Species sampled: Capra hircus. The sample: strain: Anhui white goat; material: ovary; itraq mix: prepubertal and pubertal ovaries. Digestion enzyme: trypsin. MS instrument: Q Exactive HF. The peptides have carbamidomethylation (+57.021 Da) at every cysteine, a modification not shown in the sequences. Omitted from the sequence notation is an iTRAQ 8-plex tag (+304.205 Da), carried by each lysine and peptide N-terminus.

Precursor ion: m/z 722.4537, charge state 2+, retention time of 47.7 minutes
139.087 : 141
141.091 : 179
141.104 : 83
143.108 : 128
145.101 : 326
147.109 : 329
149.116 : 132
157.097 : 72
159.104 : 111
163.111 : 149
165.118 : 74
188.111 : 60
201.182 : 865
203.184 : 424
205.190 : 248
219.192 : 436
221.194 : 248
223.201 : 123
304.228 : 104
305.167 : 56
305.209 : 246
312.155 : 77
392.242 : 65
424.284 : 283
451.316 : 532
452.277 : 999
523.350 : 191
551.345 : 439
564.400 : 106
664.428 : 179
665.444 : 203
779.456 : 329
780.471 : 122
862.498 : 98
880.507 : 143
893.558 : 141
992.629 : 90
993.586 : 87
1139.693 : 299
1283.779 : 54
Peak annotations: 451.316 -> y1, 564.400 -> y2, 665.444 -> y3, 780.471 -> y4, 893.558 -> y5, 992.629 -> y6, 452.277 -> b1, 551.345 -> b2, 664.428 -> b3, 779.456 -> b4, 880.507 -> b5, 993.586 -> b6, 862.498 -> b5-H2O, 424.284 -> a1, 523.350 -> a2, 305.209 -> tag ion
Potential peptides:
1. FVLDTLK, very high, 99%
Modifications: only the fixed ones
Formula: C54[13C]14H114N14[15N]2O17
Calculated monoisotopic mass: 1442.8958 Da
Intensity explained: 47%
Bonds covered: 6 of 6
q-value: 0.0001
Measured neutral mass: 1442.893 Da